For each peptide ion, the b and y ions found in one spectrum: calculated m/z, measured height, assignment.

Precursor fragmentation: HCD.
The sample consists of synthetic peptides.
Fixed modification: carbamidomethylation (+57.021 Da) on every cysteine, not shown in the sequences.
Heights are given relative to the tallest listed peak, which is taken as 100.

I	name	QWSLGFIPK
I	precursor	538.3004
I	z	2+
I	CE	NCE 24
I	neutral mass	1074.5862
* 147.113 -> 5 y(1)
* 244.166 -> 100 y(2)
* 315.145 -> 13 b(2)
* 337.715 -> 1 y(6)++
* 357.250 -> 16 y(3)
* 381.231 -> 6 y(7)++
* 402.177 -> 3 b(3)
* 474.271 -> 2 y(8)++
* 504.318 -> 7 y(4)
* 561.340 -> 78 y(5)
* 674.424 -> 18 y(6)
* 719.351 -> 2 b(6)
* 761.456 -> 69 y(7)
* 832.435 -> 3 b(7)
* 929.488 -> 2 b(8)
* 947.535 -> 5 y(8)
//

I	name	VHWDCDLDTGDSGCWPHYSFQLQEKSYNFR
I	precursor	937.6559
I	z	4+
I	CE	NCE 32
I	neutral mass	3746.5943
* 175.119 -> 10 y(1)
* 237.135 -> 100 b(2)
* 322.187 -> 3 y(2)
* 349.639 -> 1 b(5)++
* 407.153 -> 2 b(6)++
* 407.714 -> 5 y(6)++
* 423.214 -> 28 b(3)
* 436.230 -> 4 y(3)
* 463.695 -> 1 b(7)++
* 472.235 -> 2 y(7)++
* 521.208 -> 3 b(8)++
* 536.265 -> 3 y(8)++
* 538.241 -> 9 b(4)
* 571.732 -> 2 b(9)++
* 592.807 -> 5 y(9)++
* 599.294 -> 8 y(4)
* 616.301 -> 8 y(14)+++
* 648.651 -> 11 y(15)+++
* 656.836 -> 2 y(10)++
* 657.756 -> 2 b(11)++
* 686.326 -> 34 y(5)
* 698.271 -> 4 b(5)
* 701.272 -> 1 b(12)++
* 710.678 -> 2 y(16)+++
* 729.783 -> 1 b(13)++
* 730.370 -> 2 y(11)++
* 773.886 -> 8 y(12)++
* 812.039 -> 6 y(19)+++
* 813.298 -> 15 b(6)
* 814.421 -> 19 y(6)
* 855.418 -> 15 y(13)++
* 869.389 -> 4 y(21)+++
* 903.071 -> 4 y(22)+++
* 923.947 -> 17 y(14)++
* 926.383 -> 7 b(7)
* 941.414 -> 3 y(23)+++
* 943.463 -> 20 y(7)
* 972.474 -> 43 y(15)++
* 1041.409 -> 11 b(8)
* 1065.513 -> 8 y(16)++
* 1070.794 -> 2 y(26)+++
* 1071.522 -> 16 y(8)
* 1142.457 -> 3 b(9)
* 1145.529 -> 3 y(17)++
* 1171.163 -> 3 y(28)+++
* 1174.039 -> 4 y(18)++
* 1184.606 -> 7 y(9)
* 1217.555 -> 9 y(19)++
* 1275.069 -> 2 y(20)++
* 1282.505 -> 2 b(21)++
* 1303.579 -> 9 y(21)++
* 1312.664 -> 4 y(10)
* 1314.505 -> 4 b(11)
* 1354.103 -> 6 y(22)++
* 1458.559 -> 2 b(13)
* 1468.159 -> 3 y(24)++
* 1525.672 -> 2 y(25)++
* 1546.765 -> 6 y(12)
* 1618.590 -> 2 b(14)
* 1709.828 -> 3 y(13)
* 1943.940 -> 2 y(15)
//

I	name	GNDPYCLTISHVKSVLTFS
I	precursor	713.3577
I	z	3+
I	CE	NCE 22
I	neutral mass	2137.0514
* 106.050 -> 4 y(1)
* 172.072 -> 34 b(2)
* 253.118 -> 21 y(2)
* 287.099 -> 43 b(3)
* 354.166 -> 5 y(3)
* 384.151 -> 4 b(4)
* 547.215 -> 3 b(5)
* 552.806 -> 3 y(10)++
* 609.348 -> 4 y(11)++
* 659.872 -> 5 y(12)++
* 716.414 -> 6 y(13)++
* 796.429 -> 20 y(14)++
* 877.961 -> 19 y(15)++
* 926.487 -> 100 y(16)++
* 943.477 -> 14 b(17)++
* 984.001 -> 43 y(17)++
* 1104.605 -> 5 y(10)
//

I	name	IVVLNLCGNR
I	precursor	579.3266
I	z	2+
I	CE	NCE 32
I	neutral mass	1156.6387
* 175.119 -> 9 y(1)
* 213.160 -> 76 b(2)
* 289.162 -> 1 y(2)
* 312.228 -> 26 b(3)
* 346.183 -> 9 y(3)
* 367.174 -> 1 y(6)++
* 423.716 -> 3 y(7)++
* 425.312 -> 2 b(4)
* 473.250 -> 3 y(8)++
* 506.214 -> 24 y(4)
* 539.355 -> 2 b(5)
* 619.298 -> 21 y(5)
* 733.341 -> 70 y(6)
* 846.425 -> 73 y(7)
* 945.493 -> 100 y(8)
* 1044.562 -> 10 y(9)
//

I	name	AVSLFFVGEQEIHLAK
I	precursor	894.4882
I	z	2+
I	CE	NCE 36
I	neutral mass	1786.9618
* 147.113 -> 40 y(1)
* 171.113 -> 62 b(2)
* 218.150 -> 25 y(2)
* 258.145 -> 100 b(3)
* 331.234 -> 22 y(3)
* 371.229 -> 15 b(4)
* 468.293 -> 87 y(4)
* 518.297 -> 12 b(5)
* 581.377 -> 24 y(5)
* 665.366 -> 3 b(6)
* 710.420 -> 16 y(6)
* 821.435 -> 12 b(15)++
* 838.478 -> 11 y(7)
* 967.521 -> 12 y(8)
* 1024.542 -> 93 y(9)
* 1123.611 -> 40 y(10)
* 1270.679 -> 30 y(11)
* 1417.747 -> 13 y(12)
//

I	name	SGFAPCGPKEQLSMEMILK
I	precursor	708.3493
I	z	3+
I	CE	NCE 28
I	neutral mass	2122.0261
* 145.061 -> 3 b(2)
* 147.113 -> 5 y(1)
* 260.197 -> 5 y(2)
* 292.129 -> 43 b(3)
* 363.166 -> 12 b(4)
* 504.321 -> 2 y(4)
* 580.264 -> 2 b(11)++
* 611.315 -> 5 y(10)++
* 723.888 -> 2 y(12)++
* 752.399 -> 6 y(13)++
* 764.404 -> 3 y(6)
* 832.414 -> 8 y(14)++
* 851.437 -> 10 y(7)
* 880.941 -> 100 y(15)++
* 916.459 -> 27 y(16)++
* 964.521 -> 4 y(8)
* 989.994 -> 6 y(17)++
* 1221.622 -> 2 y(10)
//

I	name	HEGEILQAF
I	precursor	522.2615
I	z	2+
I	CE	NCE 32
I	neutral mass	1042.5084
* 166.086 -> 100 y(1)
* 237.123 -> 17 y(2)
* 267.109 -> 6 b(2)
* 340.174 -> 5 b(6)++
* 453.173 -> 14 b(4)
* 566.257 -> 50 b(5)
* 679.341 -> 33 b(6)
* 807.400 -> 19 b(7)
//

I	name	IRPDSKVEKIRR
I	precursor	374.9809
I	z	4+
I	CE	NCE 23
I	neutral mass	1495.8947
* 135.600 -> 1 b(2)++
* 175.119 -> 1 y(1)
* 222.656 -> 1 y(3)++
* 241.640 -> 1 b(4)++
* 267.508 -> 1 y(6)+++
* 270.192 -> 1 b(2)
* 285.156 -> 1 b(5)++
* 286.703 -> 2 y(4)++
* 310.207 -> 2 y(7)+++
* 331.220 -> 1 y(2)
* 339.217 -> 100 y(8)+++
* 349.203 -> 1 b(6)++
* 351.224 -> 4 y(5)++
* 377.560 -> 1 y(9)+++
* 398.737 -> 1 b(7)++
* 400.759 -> 24 y(6)++
* 409.910 -> 2 y(10)+++
* 441.602 -> 1 b(11)+++
* 444.304 -> 1 y(3)
* 461.944 -> 1 y(11)+++
* 463.259 -> 1 b(8)++
* 464.806 -> 1 y(7)++
* 482.272 -> 26 b(4)
* 508.322 -> 1 y(8)++
* 565.836 -> 1 y(9)++
* 569.304 -> 1 b(5)
* 572.399 -> 1 y(4)
* 614.362 -> 1 y(10)++
* 697.399 -> 1 b(6)
//

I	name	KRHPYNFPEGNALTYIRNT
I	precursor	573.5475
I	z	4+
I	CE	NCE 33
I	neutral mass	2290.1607
* 120.066 -> 7 y(1)
* 228.131 -> 1 b(5)+++
* 285.203 -> 4 b(2)
* 333.682 -> 4 y(5)++
* 341.693 -> 5 b(5)++
* 384.206 -> 3 y(6)++
* 390.210 -> 18 y(3)
* 390.533 -> 1 b(9)+++
* 398.714 -> 6 b(6)++
* 422.262 -> 8 b(3)
* 447.555 -> 2 b(11)+++
* 471.234 -> 7 b(12)+++
* 472.248 -> 26 b(7)++
* 503.294 -> 40 y(4)
* 519.315 -> 1 b(4)
* 520.775 -> 7 b(8)++
* 542.611 -> 3 b(14)+++
* 585.296 -> 18 b(9)++
* 613.807 -> 24 b(10)++
* 666.357 -> 59 y(5)
* 670.828 -> 78 b(11)++
* 682.378 -> 3 b(5)
* 706.347 -> 81 b(12)++
* 748.381 -> 1 y(13)++
* 762.889 -> 12 b(13)++
* 767.405 -> 100 y(6)
* 796.421 -> 7 b(6)
* 805.402 -> 3 y(14)++
* 813.413 -> 3 b(14)++
* 880.489 -> 7 y(7)
* 894.944 -> 1 b(15)++
* 943.490 -> 10 b(7)
* 951.526 -> 2 y(8)
//